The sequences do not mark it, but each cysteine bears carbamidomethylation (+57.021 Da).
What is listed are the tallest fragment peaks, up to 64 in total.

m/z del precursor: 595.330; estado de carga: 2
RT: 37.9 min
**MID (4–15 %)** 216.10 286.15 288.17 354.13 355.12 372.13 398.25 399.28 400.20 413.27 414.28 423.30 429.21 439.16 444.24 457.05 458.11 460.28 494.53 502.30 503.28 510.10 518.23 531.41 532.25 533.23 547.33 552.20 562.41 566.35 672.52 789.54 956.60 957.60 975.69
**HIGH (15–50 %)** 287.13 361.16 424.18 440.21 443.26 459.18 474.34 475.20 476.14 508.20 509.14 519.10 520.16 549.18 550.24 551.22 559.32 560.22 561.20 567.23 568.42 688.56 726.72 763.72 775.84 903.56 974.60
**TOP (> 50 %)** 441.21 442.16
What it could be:
#1 SQANTLTLSVR	0.99
Matched intensity: 17% | Bonds covered: 6 of 10 | Precursor neutral mass: 1188.645 Da
Fragment ions: y3 +SVR 361.16 | y4 +L 474.34 | y6 +LT 688.56 | y7 +T 789.54 | y8 +N 903.56 | y9 +A 974.60 | b2 +SQ 216.10 | b3 +A 287.13 | b5 +NT 502.30 | y9-18 956.60 | y9-17 957.60 | y9 M+1 975.69

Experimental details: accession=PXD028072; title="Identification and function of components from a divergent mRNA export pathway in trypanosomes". Source organism: Trypanosoma cruzi Dm28c. Recorded for this sample: strain: Dm28c; treatment: pull-down bait TceIF4AIII. Enzyme: trypsin. Spectra were acquired on LTQ Orbitrap XL ETD. Low-resolution MS/MS; allow 0.5 m/z on fragment masses.